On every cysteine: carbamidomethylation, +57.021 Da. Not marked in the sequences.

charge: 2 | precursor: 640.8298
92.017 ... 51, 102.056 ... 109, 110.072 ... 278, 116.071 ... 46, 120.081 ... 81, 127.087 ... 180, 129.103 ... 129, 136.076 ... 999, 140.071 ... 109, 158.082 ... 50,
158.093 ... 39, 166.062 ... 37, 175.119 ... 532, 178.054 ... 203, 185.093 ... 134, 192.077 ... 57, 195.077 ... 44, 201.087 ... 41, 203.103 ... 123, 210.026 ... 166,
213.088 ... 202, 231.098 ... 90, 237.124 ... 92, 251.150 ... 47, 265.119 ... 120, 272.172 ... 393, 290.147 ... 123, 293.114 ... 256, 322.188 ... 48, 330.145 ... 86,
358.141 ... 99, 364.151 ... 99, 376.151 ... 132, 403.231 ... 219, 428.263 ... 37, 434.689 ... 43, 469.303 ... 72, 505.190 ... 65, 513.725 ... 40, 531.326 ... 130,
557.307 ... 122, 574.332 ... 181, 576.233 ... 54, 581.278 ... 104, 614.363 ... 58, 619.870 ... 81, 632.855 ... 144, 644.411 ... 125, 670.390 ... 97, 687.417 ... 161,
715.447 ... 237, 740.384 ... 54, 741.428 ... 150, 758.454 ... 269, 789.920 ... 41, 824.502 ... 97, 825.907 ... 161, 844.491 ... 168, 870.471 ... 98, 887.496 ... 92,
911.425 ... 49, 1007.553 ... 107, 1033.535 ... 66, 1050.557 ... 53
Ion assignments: 102.056 = a1, 136.076 = immonium Y, 158.093 = y1-NH3, 175.119 = y1, 201.087 = int EA, 203.103 = a2, 213.088 = b2-H2O, 231.098 = b2, 237.124 = int TY-CO, 265.119 = int TY, 290.147 = y2, 293.114 = int YE, 364.151 = int YEA, 376.151 = b3-H2O, 403.231 = y3, 505.190 = b4-H2O, 557.307 = y4-NH3, 574.332 = y4, 576.233 = b5-H2O, 670.390 = y5-NH3, 687.417 = y5, 741.428 = y6-NH3, 758.454 = y6, 870.471 = y7-NH3, 887.496 = y7, 1033.535 = y8-NH3, 1050.557 = y8
First choice: ETYEALK[Carbamyl]IDR - 0.90
Mods: carbamylation on K7
Explained intensity: 53%
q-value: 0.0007
Source protein: Hydroxylamine dehydrogenase (hao, A0A0S4KTM8)
Residues: 32-41
Species: Candidatus Nitrospira
Order not fixed by the main ion series: E1-T2

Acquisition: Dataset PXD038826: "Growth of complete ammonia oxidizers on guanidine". The sample is from Candidatus Nitrospira inopinata. The protein sample was treated with trypsin for digestion. Spectra from Q Exactive HF, fragmentation method HCD.